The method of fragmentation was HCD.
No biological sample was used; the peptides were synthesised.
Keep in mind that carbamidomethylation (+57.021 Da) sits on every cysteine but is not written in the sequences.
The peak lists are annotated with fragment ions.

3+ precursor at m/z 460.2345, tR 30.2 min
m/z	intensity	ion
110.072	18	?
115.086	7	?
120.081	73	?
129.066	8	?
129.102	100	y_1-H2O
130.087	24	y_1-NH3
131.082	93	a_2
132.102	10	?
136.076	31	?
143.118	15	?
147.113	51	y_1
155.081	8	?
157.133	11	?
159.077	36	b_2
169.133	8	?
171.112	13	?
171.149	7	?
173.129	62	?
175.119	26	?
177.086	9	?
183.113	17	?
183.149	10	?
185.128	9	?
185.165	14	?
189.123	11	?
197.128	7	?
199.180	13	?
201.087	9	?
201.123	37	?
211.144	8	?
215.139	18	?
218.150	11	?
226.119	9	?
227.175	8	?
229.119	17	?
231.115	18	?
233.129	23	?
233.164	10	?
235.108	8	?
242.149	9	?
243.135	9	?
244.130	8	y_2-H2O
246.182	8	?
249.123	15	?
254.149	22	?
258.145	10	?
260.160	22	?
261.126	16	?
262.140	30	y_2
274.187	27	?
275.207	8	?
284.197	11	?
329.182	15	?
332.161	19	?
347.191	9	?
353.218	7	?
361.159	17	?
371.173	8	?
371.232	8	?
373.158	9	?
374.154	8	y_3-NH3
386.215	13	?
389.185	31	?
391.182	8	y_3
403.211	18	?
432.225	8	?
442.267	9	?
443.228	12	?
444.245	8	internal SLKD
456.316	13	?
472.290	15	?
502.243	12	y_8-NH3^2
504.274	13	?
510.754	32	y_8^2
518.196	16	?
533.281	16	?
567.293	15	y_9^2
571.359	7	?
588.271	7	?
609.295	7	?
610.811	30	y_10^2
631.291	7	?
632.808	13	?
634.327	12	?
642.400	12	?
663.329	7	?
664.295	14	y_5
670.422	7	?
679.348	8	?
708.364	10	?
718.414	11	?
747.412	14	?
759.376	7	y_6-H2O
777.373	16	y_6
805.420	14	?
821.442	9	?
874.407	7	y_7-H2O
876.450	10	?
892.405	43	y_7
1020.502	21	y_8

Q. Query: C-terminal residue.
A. Residue: lysine (K).

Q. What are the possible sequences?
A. SASLKDLCLEDK - 0.99

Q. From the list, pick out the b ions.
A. b2.

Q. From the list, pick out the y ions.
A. y1, y2, y3, y5, y6, y7, y8, y9 and y10.

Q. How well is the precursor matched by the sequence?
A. Error in ppm: +0.5 (calculated m/z 460.2343).